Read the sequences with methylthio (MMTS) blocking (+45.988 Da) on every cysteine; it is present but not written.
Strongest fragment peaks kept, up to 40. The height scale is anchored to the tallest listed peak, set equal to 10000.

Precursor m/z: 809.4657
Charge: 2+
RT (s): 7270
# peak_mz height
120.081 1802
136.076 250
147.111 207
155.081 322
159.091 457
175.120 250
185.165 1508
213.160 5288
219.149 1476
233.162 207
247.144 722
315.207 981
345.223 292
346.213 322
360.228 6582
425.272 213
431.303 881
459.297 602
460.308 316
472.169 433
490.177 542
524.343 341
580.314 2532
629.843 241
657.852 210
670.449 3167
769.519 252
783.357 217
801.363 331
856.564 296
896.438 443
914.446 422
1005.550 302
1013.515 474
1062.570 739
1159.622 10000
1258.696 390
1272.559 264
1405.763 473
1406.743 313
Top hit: IVFVPGCSVPLTIVK
Probability: 99%
Theoretical neutral mass: 1616.9034 Da | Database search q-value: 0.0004 | Measured neutral mass: 1616.917 Da | Order not fixed by the main ion series: I1-V2, C7-S8, P10-V14
Peak identities:
immonium F 120.081
y(1) 147.111
PG internal 155.081
a(2) 185.165
b(2) 213.160
VF-CO internal 219.149
VF internal 247.144
VFV internal 346.213
b(3) 360.228
a(4) 431.303
b(4) 459.297
PGCSV internal 490.177
PLTIV internal 524.343
y(11)(2+) 580.314
y(12)(2+) 629.843
y(6) 670.449
y(7) 769.519
y(9) 1005.550
y(10) 1062.570
y(11) 1159.622
y(12) 1258.696
y(13) 1405.763

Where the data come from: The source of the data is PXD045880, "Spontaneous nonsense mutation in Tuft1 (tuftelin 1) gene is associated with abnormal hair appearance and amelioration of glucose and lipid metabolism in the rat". Sample species: Rattus norvegicus. Experimental condition: strain: BXH6 recombinant inbred; material: liver; genotype: wild type. The sample was digested using trypsin. Instrument used: Orbitrap Exploris 480. Fragmentation used: HCD.